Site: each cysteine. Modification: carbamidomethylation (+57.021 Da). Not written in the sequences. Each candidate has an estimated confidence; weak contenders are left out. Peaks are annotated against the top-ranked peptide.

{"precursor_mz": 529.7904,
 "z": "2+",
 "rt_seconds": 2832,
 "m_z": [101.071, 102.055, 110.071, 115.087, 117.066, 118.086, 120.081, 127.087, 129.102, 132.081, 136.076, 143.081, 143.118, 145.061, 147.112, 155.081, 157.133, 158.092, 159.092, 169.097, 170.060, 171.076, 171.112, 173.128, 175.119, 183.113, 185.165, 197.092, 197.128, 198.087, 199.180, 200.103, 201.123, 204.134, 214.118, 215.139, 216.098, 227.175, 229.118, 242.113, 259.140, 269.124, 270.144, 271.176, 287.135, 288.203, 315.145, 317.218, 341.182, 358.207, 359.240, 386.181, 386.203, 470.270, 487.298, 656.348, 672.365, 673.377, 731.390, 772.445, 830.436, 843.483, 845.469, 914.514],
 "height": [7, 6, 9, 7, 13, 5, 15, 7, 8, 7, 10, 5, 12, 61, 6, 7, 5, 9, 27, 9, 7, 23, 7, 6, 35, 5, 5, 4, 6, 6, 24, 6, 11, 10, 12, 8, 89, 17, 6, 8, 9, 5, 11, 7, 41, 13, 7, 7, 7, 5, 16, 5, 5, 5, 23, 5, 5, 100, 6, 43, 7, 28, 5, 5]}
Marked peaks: 175.119 = y1 | 288.203 = y2 | 359.240 = y3 | 487.298 = y4 | 673.377 = y5 | 772.445 = y6 | 843.483 = y7 | 914.514 = y8 | 145.061 = b2 | 216.098 = b3 | 287.135 = b4 | 386.203 = b5 | 158.092 = y1-NH3 | 271.176 = y2-NH3 | 470.270 = y4-NH3 | 656.348 = y5-NH3 | 198.087 = b3-H2O | 269.124 = b4-H2O | 117.066 = a2 | 259.140 = a4 | 358.207 = a5 | 115.087 = AA-CO internal | 143.081 = AA internal | 143.118 = AV-CO internal | 171.112 = AV internal | 200.103 = QA internal | 315.145 = WQ internal | 386.181 = WQA internal | 101.071 = Q immonium | 159.092 = W immonium
Peptide: SGAAVWQALR [99%]
Calculated mass: 1057.5669 Da; Intensity explained: 67%; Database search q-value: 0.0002; Source protein: Polysaccharide pyruvyl transferase domain-containing protein (Synpcc7942_1529, Q31N10)

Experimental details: In terms of species, the sample is from Synechococcus elongatus PCC 7942 = FACHB-805. Recorded for this sample: strain: PCC 7942; material: isolated thylakoid membranes; genotype: wild type; medium: BG11; treatment: growth light (40 µmol photons m-2 s-1); time: 14 days. Digestion enzyme: trypsin. The instrument in this experiment was Q Exactive.